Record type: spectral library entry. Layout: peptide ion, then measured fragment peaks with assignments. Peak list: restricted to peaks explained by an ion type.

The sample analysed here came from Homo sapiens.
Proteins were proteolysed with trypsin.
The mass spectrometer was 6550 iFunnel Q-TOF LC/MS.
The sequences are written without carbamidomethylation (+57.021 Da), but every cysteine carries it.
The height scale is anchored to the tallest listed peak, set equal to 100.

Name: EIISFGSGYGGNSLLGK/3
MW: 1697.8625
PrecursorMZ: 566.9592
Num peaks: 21
102.054 11 a1
130.086 8 y1-NH3
136.075 100 imm(Y)
147.109 15 y1
204.133 45 y2
215.136 11 a2
243.130 7 b2
259.166 13 y5 2+
316.194 8 y6 2+
443.248 12 b4
474.752 10 y10-NH3 2+
590.315 11 b5
628.817 7 y13 2+
672.321 8 y14 2+
688.396 23 y7
720.347 18 y15-NH3 2+
728.865 18 y15 2+
745.417 95 y8
773.378 14 b8-H2O
791.384 10 b8
1251.564 7 b13-H2O
Chance of being right: 99%